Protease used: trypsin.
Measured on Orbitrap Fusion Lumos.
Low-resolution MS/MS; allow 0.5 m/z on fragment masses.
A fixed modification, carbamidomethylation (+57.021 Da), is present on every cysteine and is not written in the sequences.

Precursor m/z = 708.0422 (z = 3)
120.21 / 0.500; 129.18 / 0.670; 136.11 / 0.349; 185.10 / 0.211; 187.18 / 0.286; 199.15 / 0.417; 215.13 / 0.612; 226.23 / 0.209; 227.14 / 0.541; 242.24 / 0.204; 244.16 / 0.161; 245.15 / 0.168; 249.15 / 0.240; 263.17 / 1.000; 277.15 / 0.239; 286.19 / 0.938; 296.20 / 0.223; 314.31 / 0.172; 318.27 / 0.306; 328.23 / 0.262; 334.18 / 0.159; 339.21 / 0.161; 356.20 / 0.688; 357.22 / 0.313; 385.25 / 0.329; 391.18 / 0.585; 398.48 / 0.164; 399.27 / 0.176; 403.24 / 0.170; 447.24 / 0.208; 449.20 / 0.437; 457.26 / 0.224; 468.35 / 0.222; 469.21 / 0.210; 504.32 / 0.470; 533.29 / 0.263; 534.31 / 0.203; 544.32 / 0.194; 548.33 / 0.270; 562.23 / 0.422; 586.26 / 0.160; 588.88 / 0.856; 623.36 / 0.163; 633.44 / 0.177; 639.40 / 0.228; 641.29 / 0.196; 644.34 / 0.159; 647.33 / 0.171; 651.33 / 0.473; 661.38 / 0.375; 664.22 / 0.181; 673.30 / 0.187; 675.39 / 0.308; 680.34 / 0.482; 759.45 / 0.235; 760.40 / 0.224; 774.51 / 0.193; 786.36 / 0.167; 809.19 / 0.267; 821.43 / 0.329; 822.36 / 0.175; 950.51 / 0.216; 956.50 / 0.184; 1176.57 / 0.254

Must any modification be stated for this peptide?
Yes, namely oxidation on M19.

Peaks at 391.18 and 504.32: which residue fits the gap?
A residue mass of 113.08, that of leucine or isoleucine (L/I), matches the observed gap of 113.14.

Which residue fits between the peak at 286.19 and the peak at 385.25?
A difference of 99.06 is observed; it matches valine (V), residue mass 99.07.

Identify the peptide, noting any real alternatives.
VDAVYILATPEEIGFIKPM[Oxidation]
Chance of being right: 0.99

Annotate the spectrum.
| m/z | ion |
|---|---|
| 263.17 | y2 |
| 286.19 | b3 |
| 588.88 | y10++ |
| 215.13 | b2 |
| 391.18 | y3 |
| 120.21 | immonium F |
| 651.33 | y5 |
| 504.32 | y4 |
| 661.38 | b6 |
| 136.11 | immonium Y |
| 821.43 | y7 |
| 385.25 | b4 |
| 187.18 | a2 |
| 548.33 | b5 |
| 1176.57 | y10 |
| 639.40 | y11++ |
| 950.51 | y8 |
| 774.51 | b7 |
| 633.44 | y5-H2O or a6 |
| 822.36 | y7 13C |
| 245.15 | y2-H2O |

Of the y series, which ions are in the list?
y2, y3, y4, y5, y7, y8, y10 and y11.

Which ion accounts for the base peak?
The peak at m/z 263.17 is assigned to y2, which represents the last 2 residues (PM), charge 1+.

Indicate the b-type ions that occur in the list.
b2, b3, b4, b5, b6 and b7.

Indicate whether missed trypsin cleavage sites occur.
There are none.